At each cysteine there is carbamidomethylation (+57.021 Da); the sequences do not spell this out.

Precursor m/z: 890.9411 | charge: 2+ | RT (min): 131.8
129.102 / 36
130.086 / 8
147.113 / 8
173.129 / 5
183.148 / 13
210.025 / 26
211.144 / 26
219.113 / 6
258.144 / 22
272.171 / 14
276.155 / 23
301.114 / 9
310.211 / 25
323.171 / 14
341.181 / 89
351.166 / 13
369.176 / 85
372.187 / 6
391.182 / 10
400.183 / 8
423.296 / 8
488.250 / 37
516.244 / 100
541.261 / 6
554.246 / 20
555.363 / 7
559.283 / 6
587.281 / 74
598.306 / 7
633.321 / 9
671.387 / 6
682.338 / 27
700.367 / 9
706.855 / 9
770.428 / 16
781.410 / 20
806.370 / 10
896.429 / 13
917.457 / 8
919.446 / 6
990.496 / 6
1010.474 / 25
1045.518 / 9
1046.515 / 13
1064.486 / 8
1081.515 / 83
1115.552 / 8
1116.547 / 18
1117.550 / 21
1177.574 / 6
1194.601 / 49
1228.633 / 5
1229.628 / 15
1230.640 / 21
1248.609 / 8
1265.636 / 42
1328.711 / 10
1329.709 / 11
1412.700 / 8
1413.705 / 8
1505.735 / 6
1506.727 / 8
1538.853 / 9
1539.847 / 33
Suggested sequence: [Gln->pyro-Glu]-QGSLFAIANDVKYDEK
P(correct): 99%
Modifications: cyclisation to pyroglutamate on the N-terminus; Intensity explained: 71%; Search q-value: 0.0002; Neutral mass: 1779.868 Da; Order not fixed by the main ion series: Q1-L4
Fragment ions: 147.113: y1 +K; 276.155: y2 +E; 391.182: y3 +D; 554.246: y4 +Y; 682.338: y5 +K; 781.410: y6 +V; 896.429: y7 +D; 1010.474: y8 +N; 1081.515: y9 +A; 541.261: y9++; 1194.601: y10 +I; 1265.636: y11 +A; 633.321: y11++; 1412.700: y12 +F; 706.855: y12++; 369.176: b4; 516.244: b5 +F; 587.281: b6 +A; 700.367: b7 +I; 1505.735: b14; 129.102: y1-H2O; 130.086: y1-NH3; 258.144: y2-H2O; 1064.486: y9-NH3; 1177.574: y10-NH3; 1248.609: y11-NH3; 351.166: b4-H2O; 341.181: a4; 488.250: a5; 559.283: a6; 219.113: internal FA; 301.114: internal AND; 400.183: internal ANDV; 1413.705: y12 isotope; 1506.727: b14 isotope

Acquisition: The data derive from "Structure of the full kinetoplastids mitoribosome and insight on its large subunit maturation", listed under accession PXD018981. The study covers Leishmania tarentolae and Trypanosoma cruzi cruzi. The peptides come from proteins digested with trypsin. Source instrument: Q Exactive.